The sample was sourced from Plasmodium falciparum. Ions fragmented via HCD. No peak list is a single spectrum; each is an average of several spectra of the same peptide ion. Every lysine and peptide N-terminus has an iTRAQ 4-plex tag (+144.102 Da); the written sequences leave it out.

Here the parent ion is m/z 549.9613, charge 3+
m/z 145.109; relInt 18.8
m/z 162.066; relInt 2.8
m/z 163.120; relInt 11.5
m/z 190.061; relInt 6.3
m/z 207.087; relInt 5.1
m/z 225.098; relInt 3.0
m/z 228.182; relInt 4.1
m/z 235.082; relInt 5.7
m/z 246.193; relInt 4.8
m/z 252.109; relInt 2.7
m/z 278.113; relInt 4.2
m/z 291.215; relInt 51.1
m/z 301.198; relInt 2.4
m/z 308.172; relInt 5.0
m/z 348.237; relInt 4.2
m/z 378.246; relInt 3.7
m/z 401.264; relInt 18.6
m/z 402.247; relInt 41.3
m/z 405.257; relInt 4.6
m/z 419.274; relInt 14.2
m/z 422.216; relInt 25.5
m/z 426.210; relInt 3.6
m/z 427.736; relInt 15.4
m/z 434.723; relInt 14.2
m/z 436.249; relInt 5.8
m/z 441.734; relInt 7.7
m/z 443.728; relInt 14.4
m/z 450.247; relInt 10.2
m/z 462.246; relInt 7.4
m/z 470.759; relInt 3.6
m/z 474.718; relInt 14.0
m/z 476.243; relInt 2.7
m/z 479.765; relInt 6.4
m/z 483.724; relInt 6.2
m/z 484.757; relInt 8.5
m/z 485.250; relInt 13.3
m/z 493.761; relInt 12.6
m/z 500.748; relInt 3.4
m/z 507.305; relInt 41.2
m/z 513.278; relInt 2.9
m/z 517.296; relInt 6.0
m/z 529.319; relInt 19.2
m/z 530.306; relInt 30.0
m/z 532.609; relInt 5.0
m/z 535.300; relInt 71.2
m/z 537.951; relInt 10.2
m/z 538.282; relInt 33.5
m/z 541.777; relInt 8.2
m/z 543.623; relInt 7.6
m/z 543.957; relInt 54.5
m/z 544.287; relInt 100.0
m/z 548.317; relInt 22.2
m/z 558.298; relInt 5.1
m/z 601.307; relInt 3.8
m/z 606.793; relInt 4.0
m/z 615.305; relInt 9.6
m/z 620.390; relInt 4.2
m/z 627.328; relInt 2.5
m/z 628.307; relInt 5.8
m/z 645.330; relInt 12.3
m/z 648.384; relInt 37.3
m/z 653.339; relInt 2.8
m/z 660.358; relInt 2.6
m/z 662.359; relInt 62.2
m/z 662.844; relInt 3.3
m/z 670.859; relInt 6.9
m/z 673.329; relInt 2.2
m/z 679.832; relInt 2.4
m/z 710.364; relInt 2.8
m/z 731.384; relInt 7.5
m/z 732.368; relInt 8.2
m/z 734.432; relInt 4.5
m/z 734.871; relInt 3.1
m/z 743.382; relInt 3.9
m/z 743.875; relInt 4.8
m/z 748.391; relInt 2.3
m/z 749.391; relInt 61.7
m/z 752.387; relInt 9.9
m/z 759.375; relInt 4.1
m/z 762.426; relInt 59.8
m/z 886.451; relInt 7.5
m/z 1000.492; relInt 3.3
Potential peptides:
1. YNILNHSNEQK (0.99)
Modifications: only the fixed ones
Formula: C66[13C]6H114N20[15N]2O22
Explained intensity: 77%
Order not fixed by the main ion series: none
Assigned peaks: 291.215 is y1, 419.274 is y2, 548.317 is y3, 662.359 is y4, 749.391 is y5, 886.451 is y6, 443.728 is y6++, 1000.492 is y7, 500.748 is y7++, 670.859 is y10++, 308.172 is b1, 422.216 is b2, 535.300 is b3, 648.384 is b4, 762.426 is b5, 450.247 is b6++, 493.761 is b7++, 615.305 is b9++, 401.264 is y2-H2O, 402.247 is y2-NH3, 530.306 is y3-H2O, 645.330 is y4-NH3, 731.384 is y5-H2O, 732.368 is y5-NH3, 434.723 is y6-H2O++, 441.734 is b6-NH3++, 484.757 is b7-H2O++, 485.250 is b7-NH3++, 541.777 is b8-H2O++, 606.793 is b9-NH3++, 507.305 is a3, 620.390 is a4, 734.432 is a5, 543.957 is precursor-H2O+++, 544.287 is precursor-NH3+++, 207.087 is internal HS-H2O, 225.098 is internal HS, 252.109 is internal NH, 145.109 is cleaved tag